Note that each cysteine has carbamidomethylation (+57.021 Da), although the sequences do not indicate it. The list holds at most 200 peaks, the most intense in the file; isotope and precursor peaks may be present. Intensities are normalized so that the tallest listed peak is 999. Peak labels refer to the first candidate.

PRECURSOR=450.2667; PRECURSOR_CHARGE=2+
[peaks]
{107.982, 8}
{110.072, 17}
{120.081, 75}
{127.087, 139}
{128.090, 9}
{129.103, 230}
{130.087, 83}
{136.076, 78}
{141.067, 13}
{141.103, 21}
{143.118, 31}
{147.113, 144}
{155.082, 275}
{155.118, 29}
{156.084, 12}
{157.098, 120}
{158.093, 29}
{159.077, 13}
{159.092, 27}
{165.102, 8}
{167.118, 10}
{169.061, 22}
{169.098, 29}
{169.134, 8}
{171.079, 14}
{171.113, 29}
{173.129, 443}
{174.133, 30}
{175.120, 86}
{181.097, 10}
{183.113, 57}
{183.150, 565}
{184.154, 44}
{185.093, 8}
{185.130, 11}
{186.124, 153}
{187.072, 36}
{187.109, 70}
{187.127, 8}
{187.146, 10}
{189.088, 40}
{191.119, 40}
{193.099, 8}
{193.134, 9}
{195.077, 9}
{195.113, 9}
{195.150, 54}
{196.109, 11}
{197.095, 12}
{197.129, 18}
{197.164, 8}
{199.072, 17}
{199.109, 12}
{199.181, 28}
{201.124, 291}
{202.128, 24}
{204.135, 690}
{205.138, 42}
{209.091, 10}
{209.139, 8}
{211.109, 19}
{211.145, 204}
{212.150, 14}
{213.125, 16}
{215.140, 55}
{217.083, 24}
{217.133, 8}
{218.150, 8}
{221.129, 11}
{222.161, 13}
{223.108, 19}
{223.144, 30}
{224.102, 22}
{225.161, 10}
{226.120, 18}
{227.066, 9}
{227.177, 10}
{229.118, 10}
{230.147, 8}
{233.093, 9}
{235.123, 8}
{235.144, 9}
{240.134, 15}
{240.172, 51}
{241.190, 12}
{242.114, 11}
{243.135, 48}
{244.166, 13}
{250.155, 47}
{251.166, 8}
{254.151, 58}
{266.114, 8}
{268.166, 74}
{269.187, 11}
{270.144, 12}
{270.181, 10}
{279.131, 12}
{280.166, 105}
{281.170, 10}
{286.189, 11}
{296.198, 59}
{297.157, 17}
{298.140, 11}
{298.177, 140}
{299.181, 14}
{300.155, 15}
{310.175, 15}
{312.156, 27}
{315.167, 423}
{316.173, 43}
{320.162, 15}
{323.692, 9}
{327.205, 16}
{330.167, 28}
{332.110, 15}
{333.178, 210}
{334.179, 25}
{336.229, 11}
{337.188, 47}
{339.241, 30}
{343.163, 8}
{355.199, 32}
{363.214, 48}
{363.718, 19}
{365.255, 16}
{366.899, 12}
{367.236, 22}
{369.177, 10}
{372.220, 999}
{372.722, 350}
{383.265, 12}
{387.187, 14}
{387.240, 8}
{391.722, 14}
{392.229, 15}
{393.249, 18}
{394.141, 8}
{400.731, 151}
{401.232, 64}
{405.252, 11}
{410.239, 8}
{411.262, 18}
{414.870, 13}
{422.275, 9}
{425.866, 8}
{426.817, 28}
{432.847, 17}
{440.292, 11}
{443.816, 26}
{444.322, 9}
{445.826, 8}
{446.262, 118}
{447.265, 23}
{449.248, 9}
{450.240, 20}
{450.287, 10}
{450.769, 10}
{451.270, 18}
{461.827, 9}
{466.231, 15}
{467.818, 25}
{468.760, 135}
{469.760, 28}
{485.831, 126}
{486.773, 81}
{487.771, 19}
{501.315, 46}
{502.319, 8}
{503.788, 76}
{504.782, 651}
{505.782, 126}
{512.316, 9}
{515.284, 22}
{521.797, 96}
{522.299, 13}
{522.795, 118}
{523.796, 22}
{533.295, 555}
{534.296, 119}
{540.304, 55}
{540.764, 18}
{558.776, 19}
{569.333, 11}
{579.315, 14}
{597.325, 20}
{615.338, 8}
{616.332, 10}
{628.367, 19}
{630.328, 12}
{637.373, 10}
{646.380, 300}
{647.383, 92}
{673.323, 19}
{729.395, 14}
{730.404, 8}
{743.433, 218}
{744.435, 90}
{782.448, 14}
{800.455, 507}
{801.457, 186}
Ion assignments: 127.09: internal GP-CO; 128.09: internal GP-CO isotope; 129.10: a2; 130.09: y1-NH3; 147.11: y1; 155.08: internal GP; 156.08: internal GP isotope; 157.10: b2; 159.08: internal EG-CO; 169.06: internal EG-H2O; 173.13: internal LS-CO; 174.13: internal LS-CO isotope; 183.11: internal LS-H2O; 183.15: internal PL-CO; 184.15: internal PL-CO isotope; 186.12: y2-H2O; 187.07: internal EG; 187.11: y2-NH3; 187.13: y2-H2O isotope; 201.12: internal LS; 202.13: internal LS isotope; 204.14: y2; 205.14: y2 isotope; 211.15: internal PL; 212.15: internal PL isotope; 215.14: internal LE-CO; 243.14: internal LE; 254.15: b3; 268.17: internal GPL; 280.17: internal PLS-H2O; 281.17: internal PLS-H2O isotope; 298.18: internal PLS; 299.18: internal PLS isotope; 300.16: internal LEG; 312.16: internal SLE-H2O; 315.17: y3-H2O; 316.17: y3-H2O isotope; 323.69: y6++; 330.17: internal SLE; 333.18: y3; 334.18: y3 isotope; 339.24: a4; 355.20: internal GPLS; 363.21: y7-H2O++; 363.72: y7-H2O++ isotope; 367.24: b4; 372.22: y7++; 372.72: y7++ isotope; 387.19: internal SLEG; 391.72: y8-H2O++; 400.73: y8++; 401.23: y8++ isotope; 411.26: internal PLSL; 446.26: y4; 447.27: y4 isotope; 515.28: y5-H2O; 533.30: y5; 534.30: y5 isotope; 540.30: internal PLSLE; 597.33: internal PLSLEG; 628.37: y6-H2O; 646.38: y6; 647.38: y6 isotope; 743.43: y7; 744.44: y7 isotope; 782.45: y8-H2O; 800.46: y8; 801.46: y8 isotope
What it could be:
#1 VGPLSLEGK: 99%
Formula: C40H70N10O13
Precursor mass error: +7.2 ppm
Cleavages seen: 8 of 8
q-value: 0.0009
Protein match: Troponin I (MGAL_10B028656, A0A8B6HST1)
Protein positions: 659-667
Precursor neutral mass: 898.519 Da

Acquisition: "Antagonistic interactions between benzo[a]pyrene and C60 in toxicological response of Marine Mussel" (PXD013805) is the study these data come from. The sample under study is from Mytilus galloprovincialis. Conditions of this sample: material: digestive gland. Protease used: trypsin. Acquired on LTQ Orbitrap Velos.